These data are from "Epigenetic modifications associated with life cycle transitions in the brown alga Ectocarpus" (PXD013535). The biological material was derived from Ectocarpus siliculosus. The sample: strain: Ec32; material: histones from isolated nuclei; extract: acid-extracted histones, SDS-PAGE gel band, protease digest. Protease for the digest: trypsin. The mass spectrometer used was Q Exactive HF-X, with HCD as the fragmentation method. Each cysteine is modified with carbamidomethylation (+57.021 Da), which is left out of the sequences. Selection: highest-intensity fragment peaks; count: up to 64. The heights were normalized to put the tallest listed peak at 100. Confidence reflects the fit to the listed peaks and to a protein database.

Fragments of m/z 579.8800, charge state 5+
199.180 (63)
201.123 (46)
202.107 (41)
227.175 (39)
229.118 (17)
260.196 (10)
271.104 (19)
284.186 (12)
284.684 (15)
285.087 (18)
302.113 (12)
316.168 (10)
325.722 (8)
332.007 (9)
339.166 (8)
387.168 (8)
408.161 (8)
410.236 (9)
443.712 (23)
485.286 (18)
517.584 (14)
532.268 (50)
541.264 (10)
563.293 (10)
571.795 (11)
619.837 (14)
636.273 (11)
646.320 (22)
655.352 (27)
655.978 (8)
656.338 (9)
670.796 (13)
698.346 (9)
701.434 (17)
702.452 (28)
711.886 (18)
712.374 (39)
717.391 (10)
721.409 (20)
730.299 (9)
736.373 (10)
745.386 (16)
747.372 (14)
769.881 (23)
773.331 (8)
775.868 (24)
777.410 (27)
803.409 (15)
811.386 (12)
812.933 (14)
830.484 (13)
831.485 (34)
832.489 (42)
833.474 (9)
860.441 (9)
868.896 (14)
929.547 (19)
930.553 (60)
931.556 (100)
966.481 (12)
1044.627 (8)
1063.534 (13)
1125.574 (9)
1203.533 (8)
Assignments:
271.104	y2
408.161	y3
636.273	y5
773.331	y6
387.168	y6²⁺
443.712	y7²⁺
1203.533	y10
670.796	y11²⁺
775.868	y13²⁺
517.584	y13³⁺
811.386	y14²⁺
541.264	y14³⁺
868.896	y15²⁺
646.320	b6
745.386	b7
717.391	a7
Assignment: YPSIQGVWDIDAPLHTTDIHVEHHD
P(correct): 99%
Other possibilities: nothing close
Modifications: none
Formula: C130H187N35O41
Theoretical neutral mass: 2894.3624 Da
Mass error: +0.4 ppm
Explained intensity: 18%
From protein: Large ribosomal subunit protein mL43 (Esi_0008_0244, D7G779)
Residues: 106-130
Observed mass: 2894.364 Da
Order not shown by the fragments: Y1-G6, W8-I10, P13-L14, T16-D18, V21-E22, H24-D25